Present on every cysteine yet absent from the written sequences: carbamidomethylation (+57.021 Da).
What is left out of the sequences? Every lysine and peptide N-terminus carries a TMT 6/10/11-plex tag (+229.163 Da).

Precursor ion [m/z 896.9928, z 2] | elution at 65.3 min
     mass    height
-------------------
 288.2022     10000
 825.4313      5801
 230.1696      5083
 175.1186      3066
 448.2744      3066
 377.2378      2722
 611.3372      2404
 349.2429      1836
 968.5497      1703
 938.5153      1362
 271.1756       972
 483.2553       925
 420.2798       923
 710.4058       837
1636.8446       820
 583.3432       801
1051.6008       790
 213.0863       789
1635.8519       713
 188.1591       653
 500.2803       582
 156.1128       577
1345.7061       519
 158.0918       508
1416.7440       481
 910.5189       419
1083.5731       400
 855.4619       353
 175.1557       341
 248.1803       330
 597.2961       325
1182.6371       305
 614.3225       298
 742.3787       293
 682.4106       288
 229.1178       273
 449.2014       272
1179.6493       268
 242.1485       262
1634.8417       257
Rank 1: FAYVDILQNPDIR
Conf.: firm
Modified residues: only the fixed ones
Formula: C80[13C]4H130N19[15N]O23
Backbone bonds with an ion: 11 of 12
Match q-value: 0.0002
Fragment assignments: 158.0918 (y1-NH3); 175.1186 (y1); 213.0863 (internal PD); 229.1178 (internal DI); 230.1696 (tag ion); 242.1485 (internal LQ); 271.1756 (y2-NH3); 288.2022 (y2); 349.2429 (a1); 377.2378 (b1); 420.2798 (a2); 448.2744 (b2); 449.2014 (internal AYVD); 483.2553 (y4-NH3); 500.2803 (y4); 583.3432 (a3); 597.2961 (y5-NH3); 611.3372 (b3); 614.3225 (y5); 682.4106 (a4); 710.4058 (b4); 742.3787 (y6); 825.4313 (b5); 855.4619 (y7); 910.5189 (a6); 938.5153 (b6); 968.5497 (y8); 1051.6008 (b7); 1083.5731 (y9); 1179.6493 (b8); 1182.6371 (y10); 1345.7061 (y11); 1416.7440 (y12)

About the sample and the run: enzyme=trypsin.